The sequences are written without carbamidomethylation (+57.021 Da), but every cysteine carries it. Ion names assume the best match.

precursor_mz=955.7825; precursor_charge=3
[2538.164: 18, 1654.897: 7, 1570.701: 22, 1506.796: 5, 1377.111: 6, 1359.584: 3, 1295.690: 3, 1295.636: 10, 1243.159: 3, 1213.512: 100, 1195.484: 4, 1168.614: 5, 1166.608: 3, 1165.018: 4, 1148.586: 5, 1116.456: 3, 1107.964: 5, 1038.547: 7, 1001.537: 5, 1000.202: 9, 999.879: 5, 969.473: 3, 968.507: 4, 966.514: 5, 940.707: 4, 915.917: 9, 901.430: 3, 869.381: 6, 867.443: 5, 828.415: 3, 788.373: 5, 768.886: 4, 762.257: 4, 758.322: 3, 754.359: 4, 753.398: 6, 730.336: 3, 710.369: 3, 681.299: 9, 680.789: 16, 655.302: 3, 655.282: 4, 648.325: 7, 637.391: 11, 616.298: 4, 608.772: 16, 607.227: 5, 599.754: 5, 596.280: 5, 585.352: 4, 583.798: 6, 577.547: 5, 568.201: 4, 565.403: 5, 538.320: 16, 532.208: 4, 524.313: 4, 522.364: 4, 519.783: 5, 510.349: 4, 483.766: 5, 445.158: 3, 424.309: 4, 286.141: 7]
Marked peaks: 1116.456 is y8+; 1213.512 is y9+ +P; 680.789 is y10++ +F; 1570.701 is y12+ +PL; 2538.164 is y21+; 538.320 is b5+; 637.391 is b6+ +V; 867.443 is b8+ +DD; 966.514 is b9+ +V; 1295.636 is b12+ +AEE; 1148.586 is b11-H2O+; 286.141 is int(DVA)
Likeliest peptide: IVDPLVDDVAEEPLFPENNYYEER (prob. 0.90)
Modified residues: none
Chemical formula: C129H189N29O45
Matched intensity: 46%
Bonds covered: 9 of 23
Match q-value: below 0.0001
Organism: Caulobacter vibrioides
Residues the ladder does not order: I1-D3, P4-L5, A10-E12, P13-L14, E17-R24

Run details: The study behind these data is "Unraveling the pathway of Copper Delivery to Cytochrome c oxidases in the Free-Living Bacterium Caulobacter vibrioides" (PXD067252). The sample originates from Caulobacter vibrioides NA1000. The enzyme used for digestion was trypsin. Mass spectrometer used: timsTOF Pro.